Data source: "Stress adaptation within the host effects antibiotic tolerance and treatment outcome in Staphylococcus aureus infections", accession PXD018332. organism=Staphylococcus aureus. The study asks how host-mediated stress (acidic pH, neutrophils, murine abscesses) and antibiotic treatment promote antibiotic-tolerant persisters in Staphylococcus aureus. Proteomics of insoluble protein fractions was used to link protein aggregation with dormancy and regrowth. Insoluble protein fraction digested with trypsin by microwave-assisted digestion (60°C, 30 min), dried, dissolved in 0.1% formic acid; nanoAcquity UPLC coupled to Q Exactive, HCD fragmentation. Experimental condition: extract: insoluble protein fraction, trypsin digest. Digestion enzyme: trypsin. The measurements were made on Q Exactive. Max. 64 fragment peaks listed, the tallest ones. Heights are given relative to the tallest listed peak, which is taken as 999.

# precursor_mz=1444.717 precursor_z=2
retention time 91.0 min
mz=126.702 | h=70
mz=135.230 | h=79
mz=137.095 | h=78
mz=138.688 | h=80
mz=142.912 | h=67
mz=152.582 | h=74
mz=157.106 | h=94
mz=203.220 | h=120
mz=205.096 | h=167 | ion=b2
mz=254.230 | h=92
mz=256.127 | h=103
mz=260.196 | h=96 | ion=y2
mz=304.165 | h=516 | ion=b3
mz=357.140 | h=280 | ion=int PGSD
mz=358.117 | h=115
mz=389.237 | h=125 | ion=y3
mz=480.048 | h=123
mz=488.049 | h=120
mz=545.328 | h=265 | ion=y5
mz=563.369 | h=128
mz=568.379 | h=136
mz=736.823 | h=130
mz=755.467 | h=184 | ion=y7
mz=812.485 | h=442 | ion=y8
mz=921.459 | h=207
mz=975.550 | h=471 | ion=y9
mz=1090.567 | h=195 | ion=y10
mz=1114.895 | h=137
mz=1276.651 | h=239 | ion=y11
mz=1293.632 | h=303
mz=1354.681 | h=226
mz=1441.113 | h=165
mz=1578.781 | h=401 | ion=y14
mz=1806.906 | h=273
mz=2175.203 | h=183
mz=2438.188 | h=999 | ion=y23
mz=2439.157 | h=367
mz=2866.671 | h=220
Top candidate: GFVFPGSDIYGGLSNTWDYGPLGVELK (90%)
Theoretical neutral mass: 2887.4069 Da | Matched intensity: 54% | Bonds covered: 12 of 26 | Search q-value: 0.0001 | Species: Staphylococcus aureus